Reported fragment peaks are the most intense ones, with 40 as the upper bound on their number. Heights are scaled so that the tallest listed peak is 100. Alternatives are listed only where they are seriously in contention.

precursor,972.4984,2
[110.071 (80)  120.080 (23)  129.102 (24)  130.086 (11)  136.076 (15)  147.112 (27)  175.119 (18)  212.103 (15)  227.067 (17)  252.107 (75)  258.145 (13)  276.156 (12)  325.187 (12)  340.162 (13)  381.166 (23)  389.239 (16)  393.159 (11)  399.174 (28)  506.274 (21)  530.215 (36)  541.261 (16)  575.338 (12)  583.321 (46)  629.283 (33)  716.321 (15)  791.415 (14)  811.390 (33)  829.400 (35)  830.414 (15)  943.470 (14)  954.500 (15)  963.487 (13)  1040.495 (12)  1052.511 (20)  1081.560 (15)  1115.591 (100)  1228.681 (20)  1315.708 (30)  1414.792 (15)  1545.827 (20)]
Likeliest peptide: HNFMVSLPNITDSVIEK
Match confidence: 0.99
Modifications: none
Monoisotopic mass: 1942.9822 Da
Mass error: -0.0 ppm
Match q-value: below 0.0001
Protein match: Interferon-inducible GTPase 1 (Iigp1, Q9QZ85)
Stretches of unproven order: H1-N2, P8-N9, T11-D12, S13-V14
Explained peaks:
m/z 110.071: imm H
m/z 120.080: imm F
m/z 129.102: y1-H2O
m/z 130.086: y1-NH3
m/z 147.112: y1
m/z 212.103: PN internal
m/z 252.107: b2
m/z 258.145: y2-H2O
m/z 276.156: y2
m/z 325.187: LPN internal
m/z 381.166: b3-H2O
m/z 389.239: y3
m/z 393.159: NFM internal
m/z 399.174: b3
m/z 530.215: b4
m/z 541.261: PNITD internal
m/z 575.338: y5
m/z 629.283: b5
m/z 716.321: b6
m/z 791.415: y7
m/z 811.390: b7-H2O
m/z 829.400: b7
m/z 963.487: precursor-H2O++
m/z 1040.495: b9
m/z 1115.591: y10
m/z 1228.681: y11
m/z 1315.708: y12
m/z 1414.792: y13
m/z 1545.827: y14

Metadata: The sample is from Mus musculus. For digestion, trypsin was used. These spectra were measured on Orbitrap Exploris 480.